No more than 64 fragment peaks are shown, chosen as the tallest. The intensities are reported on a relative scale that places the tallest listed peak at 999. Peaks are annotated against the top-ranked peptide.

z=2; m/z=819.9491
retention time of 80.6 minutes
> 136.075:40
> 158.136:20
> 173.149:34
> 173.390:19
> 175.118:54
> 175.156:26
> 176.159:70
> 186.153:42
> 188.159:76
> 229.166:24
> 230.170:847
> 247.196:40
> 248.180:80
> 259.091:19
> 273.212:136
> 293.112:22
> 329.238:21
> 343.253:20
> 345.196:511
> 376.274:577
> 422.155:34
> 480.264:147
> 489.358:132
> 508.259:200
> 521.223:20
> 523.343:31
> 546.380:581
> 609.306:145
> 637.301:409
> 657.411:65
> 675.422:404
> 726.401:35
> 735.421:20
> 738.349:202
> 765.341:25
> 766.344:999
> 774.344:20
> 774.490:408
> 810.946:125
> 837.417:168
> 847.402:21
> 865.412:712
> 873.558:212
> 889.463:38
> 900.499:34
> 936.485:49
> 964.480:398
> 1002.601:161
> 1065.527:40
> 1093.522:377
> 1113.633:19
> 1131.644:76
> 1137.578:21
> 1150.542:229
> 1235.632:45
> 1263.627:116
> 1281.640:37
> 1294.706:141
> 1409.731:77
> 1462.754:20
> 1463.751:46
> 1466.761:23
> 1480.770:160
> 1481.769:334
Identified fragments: 376.274: y1 +K[TMT6plex], 489.358: y2 +L, 546.380: y3 +G, 675.422: y4 +E, 774.490: y5 +V, 873.558: y6 +V, 1002.601: y7 +E, 1131.644: y8 +E, 1294.706: y9 +Y, 345.196: b1 +[TMT6plex]-D, 508.259: b2 +Y, 637.301: b3 +E, 766.344: b4 +E, 865.412: b5 +V, 964.480: b6 +V, 1093.522: b7 +E, 1150.542: b8 +G, 1263.627: b9 +L, 657.411: y4-H2O, 1113.633: y8-H2O, 847.402: b5-H2O, 480.264: a2, 609.306: a3, 738.349: a4, 837.417: a5, 936.485: a6, 1065.527: a7, 1235.632: a9, 810.946: precursor-H2O²⁺, 259.091: int EE, 293.112: int YE, 422.155: int YEE, 521.223: int YEEV, 136.075: immonium Y, 230.170: cleaved tag
Suggested sequence: [TMT6plex]-DYEEVVEGLK[TMT6plex] (99%)
Elemental formula: C68[13C]8H121N13[15N]2O24
Monoisotopic mass: 1637.8918 Da
Error: -5.0 ppm
Matched intensity: 85%
Bonds covered: 9 of 9
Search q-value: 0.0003
Protein match: RE60105p (Dmel\CG32109, Q9VU04)
Position in protein: 151-160
Protein's organism: Drosophila melanogaster
Order not fixed by the main ion series: none

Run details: Sample origin: Drosophila melanogaster. Conditions of this sample: run type: fraction series; strain: w1118; material: thorax (skeletal muscle), male; mixed conditions: age 1 week and 8 weeks; fraction: 4. Protein digestion was performed with trypsin. The mass spectrometer used was Orbitrap Fusion, with HCD as the fragmentation method.